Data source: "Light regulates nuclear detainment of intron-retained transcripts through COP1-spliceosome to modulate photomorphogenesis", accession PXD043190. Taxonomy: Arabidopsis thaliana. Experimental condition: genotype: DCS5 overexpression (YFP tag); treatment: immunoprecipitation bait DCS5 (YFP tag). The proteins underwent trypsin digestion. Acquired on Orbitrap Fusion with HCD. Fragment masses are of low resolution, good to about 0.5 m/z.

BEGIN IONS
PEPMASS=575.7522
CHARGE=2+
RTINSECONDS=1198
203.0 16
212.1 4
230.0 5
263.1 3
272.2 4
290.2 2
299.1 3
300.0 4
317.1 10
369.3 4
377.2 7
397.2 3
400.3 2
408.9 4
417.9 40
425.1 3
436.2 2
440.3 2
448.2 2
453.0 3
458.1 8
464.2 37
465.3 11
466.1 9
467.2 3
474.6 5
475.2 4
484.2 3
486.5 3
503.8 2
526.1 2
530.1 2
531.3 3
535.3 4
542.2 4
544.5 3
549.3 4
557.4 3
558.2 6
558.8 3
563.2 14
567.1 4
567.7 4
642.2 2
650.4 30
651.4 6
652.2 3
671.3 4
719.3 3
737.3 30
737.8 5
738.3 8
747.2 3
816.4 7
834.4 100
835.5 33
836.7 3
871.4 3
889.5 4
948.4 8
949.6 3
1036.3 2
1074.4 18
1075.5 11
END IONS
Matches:
  SDNPSSVSSDR	99%
Error: +0.0 ppm
Matched intensity: 66%
Observed mass: 1149.490 Da
Peptide ends: one end was not made by the enzyme
Peak identities:
y2: 290.2
y3: 377.2
y4: 464.2
y5: 563.2
y6: 650.4
y7: 737.3
y8: 834.4
y8²⁺: 417.9
b2: 203.0
b3: 317.1
y2-H2O: 272.2
y7-H2O: 719.3
y8-H2O: 816.4
b3-H2O: 299.1
b3-NH3: 300.0
b4-NH3: 397.2
b5-NH3: 484.2
y4 isotope: 465.3
y6 isotope: 651.4
y8 isotope: 835.5